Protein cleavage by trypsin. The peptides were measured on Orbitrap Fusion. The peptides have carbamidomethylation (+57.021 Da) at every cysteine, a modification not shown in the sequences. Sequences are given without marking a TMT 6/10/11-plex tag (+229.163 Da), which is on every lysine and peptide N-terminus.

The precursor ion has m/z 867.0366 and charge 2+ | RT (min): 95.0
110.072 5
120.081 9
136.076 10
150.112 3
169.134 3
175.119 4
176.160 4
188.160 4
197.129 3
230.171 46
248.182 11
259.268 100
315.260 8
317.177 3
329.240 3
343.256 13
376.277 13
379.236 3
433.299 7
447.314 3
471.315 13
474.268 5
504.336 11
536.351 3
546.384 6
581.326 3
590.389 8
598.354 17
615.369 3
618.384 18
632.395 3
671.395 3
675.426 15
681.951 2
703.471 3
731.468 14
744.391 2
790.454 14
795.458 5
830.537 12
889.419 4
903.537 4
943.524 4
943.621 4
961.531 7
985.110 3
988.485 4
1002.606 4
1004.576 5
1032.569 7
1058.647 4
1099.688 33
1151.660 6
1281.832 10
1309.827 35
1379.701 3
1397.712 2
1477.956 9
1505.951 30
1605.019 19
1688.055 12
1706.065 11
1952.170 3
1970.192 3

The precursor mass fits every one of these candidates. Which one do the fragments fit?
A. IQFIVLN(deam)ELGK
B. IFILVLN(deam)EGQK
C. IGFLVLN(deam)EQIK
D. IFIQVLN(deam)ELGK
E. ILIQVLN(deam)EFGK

Option A.

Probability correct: 0.99
Fragment annotation: 376.277 [y1], 433.299 [y2], 546.384 [y3], 675.426 [y4], 790.454 [y5], 903.537 [y6], 1002.606 [y7], 343.256 [b1], 471.315 [b2], 618.384 [b3], 731.468 [b4], 830.537 [b5], 943.621 [b6], 1058.647 [b7], 315.260 [a1], 590.389 [a3], 703.471 [a4], 120.081 [imm. F], 230.171 [cleaved tag]